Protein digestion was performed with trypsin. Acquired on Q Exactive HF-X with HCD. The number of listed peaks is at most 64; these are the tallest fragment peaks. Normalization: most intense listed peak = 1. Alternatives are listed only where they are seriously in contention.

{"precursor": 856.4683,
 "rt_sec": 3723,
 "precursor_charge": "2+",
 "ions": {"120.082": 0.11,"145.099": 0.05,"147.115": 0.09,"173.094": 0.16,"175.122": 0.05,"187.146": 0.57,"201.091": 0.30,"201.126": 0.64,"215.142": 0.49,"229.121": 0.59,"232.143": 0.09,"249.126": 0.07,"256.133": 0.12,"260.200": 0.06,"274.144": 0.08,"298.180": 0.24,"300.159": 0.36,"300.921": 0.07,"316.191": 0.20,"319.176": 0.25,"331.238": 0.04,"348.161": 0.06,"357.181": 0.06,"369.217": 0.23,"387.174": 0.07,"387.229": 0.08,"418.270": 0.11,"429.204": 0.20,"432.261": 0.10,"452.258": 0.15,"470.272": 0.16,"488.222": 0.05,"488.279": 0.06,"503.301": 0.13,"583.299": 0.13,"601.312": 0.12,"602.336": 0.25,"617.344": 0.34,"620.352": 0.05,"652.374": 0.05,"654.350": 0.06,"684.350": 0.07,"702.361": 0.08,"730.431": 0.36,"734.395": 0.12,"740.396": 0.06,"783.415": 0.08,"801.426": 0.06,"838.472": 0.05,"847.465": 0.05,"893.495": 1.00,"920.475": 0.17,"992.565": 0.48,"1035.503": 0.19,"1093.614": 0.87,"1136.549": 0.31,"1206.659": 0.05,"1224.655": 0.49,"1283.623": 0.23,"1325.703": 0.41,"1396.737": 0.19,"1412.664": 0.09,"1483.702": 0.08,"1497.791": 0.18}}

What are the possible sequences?
TLTATMTVYLNALSGR
Estimated confidence: secure, 99%

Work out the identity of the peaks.
145.099 is internal TA-CO; 173.094 is internal TA; 175.122 is y1; 187.146 is a2; 201.126 is internal TV; 215.142 is b2; 232.143 is y2; 256.133 is internal TAT-H2O; 274.144 is internal TAT; 298.180 is b3-H2O; 316.191 is b3; 319.176 is y3; 369.217 is b4-H2O; 387.229 is b4; 432.261 is y4; 470.272 is b5-H2O; 488.279 is b5; 503.301 is y5; 601.312 is b6-H2O; 617.344 is y6; 654.350 is y12-H2O 2+; 702.361 is b7-H2O; 730.431 is y7; 740.396 is y14-H2O 2+; 801.426 is b8-H2O; 847.465 is precursor-H2O 2+; 893.495 is y8; 992.565 is y9; 1093.614 is y10; 1224.655 is y11; 1325.703 is y12; 1396.737 is y13; 1497.791 is y14

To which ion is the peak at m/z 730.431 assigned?
The peak at m/z 730.431 comes from y7, that is, the last 7 residues (LNALSGR), charge 1+.